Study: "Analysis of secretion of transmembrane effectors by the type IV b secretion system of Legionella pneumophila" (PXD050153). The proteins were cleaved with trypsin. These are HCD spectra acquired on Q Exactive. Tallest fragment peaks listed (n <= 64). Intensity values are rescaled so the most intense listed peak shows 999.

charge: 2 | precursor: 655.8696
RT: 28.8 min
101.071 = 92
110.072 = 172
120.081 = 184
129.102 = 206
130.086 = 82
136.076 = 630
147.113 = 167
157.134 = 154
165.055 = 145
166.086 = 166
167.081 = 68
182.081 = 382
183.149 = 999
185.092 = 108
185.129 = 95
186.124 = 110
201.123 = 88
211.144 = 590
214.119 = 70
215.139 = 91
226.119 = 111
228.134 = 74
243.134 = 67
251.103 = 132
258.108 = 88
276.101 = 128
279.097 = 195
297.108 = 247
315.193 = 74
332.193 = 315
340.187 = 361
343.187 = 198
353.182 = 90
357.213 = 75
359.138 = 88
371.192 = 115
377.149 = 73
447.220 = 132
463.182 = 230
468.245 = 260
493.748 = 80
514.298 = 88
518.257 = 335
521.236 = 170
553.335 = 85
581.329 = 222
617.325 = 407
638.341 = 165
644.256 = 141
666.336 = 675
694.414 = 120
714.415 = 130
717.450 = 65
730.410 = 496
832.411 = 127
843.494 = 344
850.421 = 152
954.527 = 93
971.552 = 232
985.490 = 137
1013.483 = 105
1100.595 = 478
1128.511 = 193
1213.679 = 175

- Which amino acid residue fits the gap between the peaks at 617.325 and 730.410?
  Observed 113.085, residue mass 113.084, matched to leucine or isoleucine (L/I).

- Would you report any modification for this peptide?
  No modification to report.

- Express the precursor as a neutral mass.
  Multiplying (m/z − 1.00728) by 2 gives a neutral mass of 1309.725 Da.

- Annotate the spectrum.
  imm. Q (101.071), y1-H2O (129.102), y1-NH3 (130.086), y1 (147.113), a2 (183.149), b2 (211.144), int(LE-CO) (215.139), int(LE) (243.134), int(EQ) (258.108), y3 (332.193), b3 (340.187), int(LEQ-H2O) (353.182), int(LEQ) (371.192), y4 (447.220), b4 (468.245), y5 (518.257), a5 (553.335), b5 (581.329), y6 (617.325), b6 (694.414), y7 (730.410), y8 (843.494), y9-NH3 (954.527), y9 (971.552), y10 (1100.595), y11 (1213.679)

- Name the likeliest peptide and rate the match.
  PLEQLIVADGQK, probability 99%

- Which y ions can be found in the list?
  y1, y3, y4, y5, y6, y7, y8, y9, y10 and y11.

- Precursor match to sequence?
  Using the theoretical m/z of 655.8694, one obtains an error of +0.4 ppm.